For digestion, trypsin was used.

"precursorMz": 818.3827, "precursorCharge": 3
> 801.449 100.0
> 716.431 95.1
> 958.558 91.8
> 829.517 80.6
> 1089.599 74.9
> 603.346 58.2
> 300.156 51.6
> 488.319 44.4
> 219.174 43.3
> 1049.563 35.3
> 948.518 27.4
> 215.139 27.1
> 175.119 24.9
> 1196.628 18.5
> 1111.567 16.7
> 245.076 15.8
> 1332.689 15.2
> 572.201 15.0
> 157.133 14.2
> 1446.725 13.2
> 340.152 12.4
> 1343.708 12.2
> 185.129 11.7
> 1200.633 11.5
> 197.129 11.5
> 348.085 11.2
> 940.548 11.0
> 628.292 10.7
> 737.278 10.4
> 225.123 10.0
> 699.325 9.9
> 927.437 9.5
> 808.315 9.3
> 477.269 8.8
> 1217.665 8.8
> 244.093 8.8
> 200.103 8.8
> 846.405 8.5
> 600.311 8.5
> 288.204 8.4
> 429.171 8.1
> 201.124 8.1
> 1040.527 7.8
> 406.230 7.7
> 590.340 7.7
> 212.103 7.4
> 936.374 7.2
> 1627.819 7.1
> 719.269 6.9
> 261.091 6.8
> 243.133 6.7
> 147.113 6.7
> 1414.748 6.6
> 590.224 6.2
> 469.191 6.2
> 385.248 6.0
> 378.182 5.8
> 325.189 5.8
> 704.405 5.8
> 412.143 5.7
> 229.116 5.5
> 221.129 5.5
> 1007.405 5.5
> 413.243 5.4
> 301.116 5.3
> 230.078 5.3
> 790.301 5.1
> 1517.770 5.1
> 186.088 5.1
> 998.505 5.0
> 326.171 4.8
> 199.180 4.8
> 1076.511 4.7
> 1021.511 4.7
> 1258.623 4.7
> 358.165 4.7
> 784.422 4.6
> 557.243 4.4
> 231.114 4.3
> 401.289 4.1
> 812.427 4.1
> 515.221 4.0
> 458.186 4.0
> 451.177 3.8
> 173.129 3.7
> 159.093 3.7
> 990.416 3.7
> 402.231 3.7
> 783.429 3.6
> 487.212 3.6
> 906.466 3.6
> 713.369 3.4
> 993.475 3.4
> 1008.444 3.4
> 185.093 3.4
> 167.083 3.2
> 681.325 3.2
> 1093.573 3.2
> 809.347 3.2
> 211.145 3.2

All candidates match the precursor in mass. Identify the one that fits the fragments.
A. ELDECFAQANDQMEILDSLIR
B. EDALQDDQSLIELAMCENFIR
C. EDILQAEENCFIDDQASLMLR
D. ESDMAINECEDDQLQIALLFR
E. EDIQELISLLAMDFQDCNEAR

A.

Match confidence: 0.99
Matched peaks:
ion	m/z
int. SL-CO	173.129
y1	175.119
int. AN	186.088
int. AQ	200.103
int. SL	201.124
a2	215.139
b2-H2O	225.123
int. ND	230.078
b2	243.133
int. DQ	244.093
int. DE	245.076
int. ME	261.091
y2	288.204
int. AND	301.116
b3-H2O	340.152
int. DEC	348.085
b3	358.165
y3	401.289
int. QAND	429.171
b4-H2O	469.191
b4	487.212
y4	488.319
b5-H2O	572.201
b5	590.224
y5	603.346
y6	716.431
b6-H2O	719.269
b6	737.278
b7-H2O	790.301
b7	808.315
y7	829.517
b8	936.374
y8-H2O	940.548
y8	958.558
b9	1007.405
y9	1089.599
y10-NH3	1200.633
y10	1217.665
y11	1332.689
y12	1446.725
y13	1517.770
y14-H2O	1627.819